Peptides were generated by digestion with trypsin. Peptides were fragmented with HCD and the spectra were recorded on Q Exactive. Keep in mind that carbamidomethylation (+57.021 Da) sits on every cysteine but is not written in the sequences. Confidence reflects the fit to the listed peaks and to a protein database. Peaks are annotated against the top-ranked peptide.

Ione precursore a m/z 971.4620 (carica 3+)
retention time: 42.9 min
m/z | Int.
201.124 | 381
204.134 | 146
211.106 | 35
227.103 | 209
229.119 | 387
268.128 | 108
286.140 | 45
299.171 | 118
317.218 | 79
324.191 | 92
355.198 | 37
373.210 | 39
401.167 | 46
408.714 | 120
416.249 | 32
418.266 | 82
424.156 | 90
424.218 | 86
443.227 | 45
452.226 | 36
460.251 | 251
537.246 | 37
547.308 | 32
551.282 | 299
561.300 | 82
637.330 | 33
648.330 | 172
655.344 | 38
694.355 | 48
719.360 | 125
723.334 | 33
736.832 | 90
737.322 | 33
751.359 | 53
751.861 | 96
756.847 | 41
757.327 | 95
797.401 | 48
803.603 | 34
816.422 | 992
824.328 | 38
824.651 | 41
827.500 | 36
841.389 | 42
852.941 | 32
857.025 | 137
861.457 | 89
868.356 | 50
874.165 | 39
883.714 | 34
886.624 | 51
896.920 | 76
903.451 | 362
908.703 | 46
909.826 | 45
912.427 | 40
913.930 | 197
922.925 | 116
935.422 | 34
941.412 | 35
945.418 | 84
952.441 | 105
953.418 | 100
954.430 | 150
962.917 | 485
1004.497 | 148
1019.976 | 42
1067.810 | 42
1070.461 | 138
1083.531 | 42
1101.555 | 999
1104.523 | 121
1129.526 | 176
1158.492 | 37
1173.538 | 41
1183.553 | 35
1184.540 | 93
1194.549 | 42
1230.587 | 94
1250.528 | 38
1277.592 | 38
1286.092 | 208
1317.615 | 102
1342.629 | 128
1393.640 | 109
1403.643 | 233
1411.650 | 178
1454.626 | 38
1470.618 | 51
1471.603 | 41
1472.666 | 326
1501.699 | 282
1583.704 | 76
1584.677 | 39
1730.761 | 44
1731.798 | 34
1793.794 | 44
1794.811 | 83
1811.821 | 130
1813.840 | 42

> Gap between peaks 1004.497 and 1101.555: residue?
The spacing of 97.058 matches proline (P), whose residue mass is 97.053.

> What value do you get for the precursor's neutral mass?
In daltons, 2911.364, from (m/z − 1.00728) × 3.

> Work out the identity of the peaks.
y4	460.25
y5	561.30
y6	648.33
y7	719.36
y8	816.42
y8++	408.71
y9	903.45
y9++	452.23
y10	1004.50
y11	1101.56
y11++	551.28
y12	1230.59
y13	1317.62
y15	1501.70
y15++	751.36
y18	1730.76
y20++	962.92
y23++	1129.53
y26++	1286.09
y27++	1342.63
b2	229.12
b6	655.34
b14	1411.65
b18	1811.82
y4-NH3	443.23
y11-H2O	1083.53
y20-NH3++	954.43
y24-H2O++	1184.54
y26-NH3++	1277.59
b2-H2O	211.11
b3-H2O	324.19
b6-H2O	637.33
b7-H2O	694.36
b14-H2O	1393.64
b18-H2O	1793.79
b18-NH3	1794.81
a2	201.12
int. EP	227.10
int. PTS-H2O	268.13
int. PTS	286.14
int. LGQ	299.17
int. PSSE	401.17

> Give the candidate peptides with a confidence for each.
{"EVLGQQGYIGHGGDPSSEPTSPASTPSTR": 0.99}

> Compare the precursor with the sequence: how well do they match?
The calculated m/z equals 971.4601; accordingly, the error equals +2.0 ppm.

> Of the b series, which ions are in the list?
b2, b6, b14 and b18.